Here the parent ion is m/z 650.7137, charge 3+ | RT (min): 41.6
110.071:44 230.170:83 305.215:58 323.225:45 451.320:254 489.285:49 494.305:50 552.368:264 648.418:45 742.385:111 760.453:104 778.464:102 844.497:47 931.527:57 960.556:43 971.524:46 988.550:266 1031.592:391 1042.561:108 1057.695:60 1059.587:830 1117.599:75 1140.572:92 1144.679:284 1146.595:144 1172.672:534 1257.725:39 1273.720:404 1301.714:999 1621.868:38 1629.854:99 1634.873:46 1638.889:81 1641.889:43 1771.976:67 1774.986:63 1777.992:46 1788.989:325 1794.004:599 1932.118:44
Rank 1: (tmtpro)-GR(me)GSPASGALEPTK(tmtpro)
Assignment confidence: likely, 80%
Observed mass: 1949.119 Da
Annotation: b11 = 1301.714 | b9 = 1059.587 | b10 = 1172.672 | a11 = 1273.720 | a9 = 1031.592 | a10 = 1144.679 | b8 = 988.550 | y2 = 552.368 | y1 = 451.320 | b9-17 = 1042.561 | y4-18 = 760.453 | y4 = 778.464 | whole tag = 305.215 | b7 = 931.527 | b6 = 844.497 | b8-17 = 971.524 | a8 = 960.556

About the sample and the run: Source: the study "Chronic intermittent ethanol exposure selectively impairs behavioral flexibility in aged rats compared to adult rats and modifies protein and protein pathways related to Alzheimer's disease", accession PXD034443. Taxon: Rattus norvegicus. The sample: material: hippocampus; time: young adult (8 weeks old at start); tmt mix: ethanol gavage and water gavage rats; fraction: 4. Digestion was done with trypsin. Instrument of acquisition: Q Exactive HF.